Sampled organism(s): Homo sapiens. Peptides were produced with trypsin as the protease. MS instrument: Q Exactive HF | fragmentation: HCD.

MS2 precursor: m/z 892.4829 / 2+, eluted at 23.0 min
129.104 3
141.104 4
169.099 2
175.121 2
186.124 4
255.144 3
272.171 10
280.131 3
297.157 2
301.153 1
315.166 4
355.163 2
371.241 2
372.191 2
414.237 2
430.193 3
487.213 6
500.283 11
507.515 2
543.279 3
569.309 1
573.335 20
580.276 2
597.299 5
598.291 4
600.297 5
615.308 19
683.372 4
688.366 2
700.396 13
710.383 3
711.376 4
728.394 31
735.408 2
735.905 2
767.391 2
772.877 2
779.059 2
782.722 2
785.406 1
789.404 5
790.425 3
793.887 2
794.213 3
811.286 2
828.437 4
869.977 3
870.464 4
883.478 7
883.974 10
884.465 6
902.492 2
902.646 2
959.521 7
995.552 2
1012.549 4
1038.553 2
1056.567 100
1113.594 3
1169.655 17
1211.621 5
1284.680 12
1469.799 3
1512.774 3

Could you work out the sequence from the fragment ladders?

Precursor at m/z 892.4829 and 2+, hence neutral mass 1782.951 Da.

y series, C-terminal residue first, counted from water plus a proton (19.018):
y1 175.121: +156.103 = R
y2 272.171: +97.050 = P
y3 371.241: +99.070 = V
y5 573.335: +202.094 = a mass that would fit A + M, or T + T
y6 688.366: +115.031 = D
y7 789.404: +101.038 = T
y8 902.492: +113.088 = L/I
y9 959.521: +57.029 = G
y10 1056.567: +97.046 = P
y11 1169.655: +113.088 = L/I
y12 1284.680: +115.025 = D
y13 1469.799: +185.119 = K(+57.02)
Mass difference, last y ion to MH+: 314.16 = a mass that would fit K + W

b ions: N-terminus first, starting mass one proton (1.007):
b2 186.124: +185.117 = a mass that would fit G + K
b3 315.166: +129.042 = E
b4 500.283: +185.117 = K(+57.02)
b5 615.308: +115.025 = D
b6 728.394: +113.086 = L/I
b? 995.552: +267.158 = residues left unassigned
b? 1211.621: +216.069 = a mass that would fit D + T, or E + S
b? 1512.774: +301.153 = residues left unassigned
Last b ion to MH+ minus water: 253.17 = residues left unassigned

Together the steps give [gap 185.117]EK[Carbamidomethyl]DLPGLTD[gap 202.094]VPR, with each open stretch written as its mass. Mass does not tell L from I, so L stands for either.

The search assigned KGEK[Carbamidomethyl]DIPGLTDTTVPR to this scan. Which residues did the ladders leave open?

185.117 Da is KG, whose residues add up to 185.116.
202.094 Da is TT, whose residues add up to 202.095.
Calculated mass 1782.948 Da; observed 1782.951 Da.

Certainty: 90%
Fragment ions: b2-NH3 = 169.099, y1 = 175.121, b2 = 186.124, y2-NH3 = 255.144, y2 = 272.171, b3-H2O = 297.157, internal K[Carbamidomethyl]D = 301.153, b3 = 315.166, y3 = 371.241, internal K[Carbamidomethyl]DI = 414.237, internal EK[Carbamidomethyl]D = 430.193, internal GEK[Carbamidomethyl]D = 487.213, b4 = 500.283, internal EK[Carbamidomethyl]DI = 543.279, y5 = 573.335, b5-H2O = 597.299, b5-NH3 = 598.291, b5 = 615.308, y6 = 688.366, a6 = 700.396, b6-H2O = 710.383, b6-NH3 = 711.376, b6 = 728.394, y13^2 = 735.408, y13^2 isotope = 735.905, y7 = 789.404, y15^2 = 828.437, parent-H2O^2 = 883.478, parent-NH3^2 = 883.974, y8 = 902.492, y9 = 959.521, b9 = 995.552, y10-H2O = 1038.553, y10 = 1056.567, y11 = 1169.655, b11 = 1211.621, y12 = 1284.680, y13 = 1469.799, b14 = 1512.774